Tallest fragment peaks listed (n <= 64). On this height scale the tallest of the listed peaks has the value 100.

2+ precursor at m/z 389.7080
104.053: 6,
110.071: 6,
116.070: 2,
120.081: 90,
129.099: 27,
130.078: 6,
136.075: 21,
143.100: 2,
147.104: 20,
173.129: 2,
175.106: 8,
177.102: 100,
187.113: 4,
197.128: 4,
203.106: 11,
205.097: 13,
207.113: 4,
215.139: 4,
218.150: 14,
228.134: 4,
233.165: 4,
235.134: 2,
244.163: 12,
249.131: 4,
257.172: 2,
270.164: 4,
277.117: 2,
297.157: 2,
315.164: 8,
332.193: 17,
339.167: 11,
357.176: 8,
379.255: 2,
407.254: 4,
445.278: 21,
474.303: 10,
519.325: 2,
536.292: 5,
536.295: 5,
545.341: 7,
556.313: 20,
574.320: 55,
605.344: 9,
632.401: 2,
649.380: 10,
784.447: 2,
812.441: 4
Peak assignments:
mz,ion
218.150,y2 +AK
332.193,y3 +N
445.278,y4 +L
574.320,y5 +E
205.097,b2 +GF
315.164,y3-NH3
556.313,y5-H2O
177.102,a2
228.134,LN internal
277.117,FE internal
339.167,ELN-H2O internal
357.176,ELN internal
120.081,F immonium
Candidate peptides:
1. GFELNAK | probable, 95%
Chemical formula: C35H55N9O11 | Error: -0.8 ppm | Cleavages seen: 4 of 6 | Precursor neutral mass: 777.401 Da | Order taken from the database: G1-F2, A6-K7

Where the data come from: The digesting enzyme was trypsin.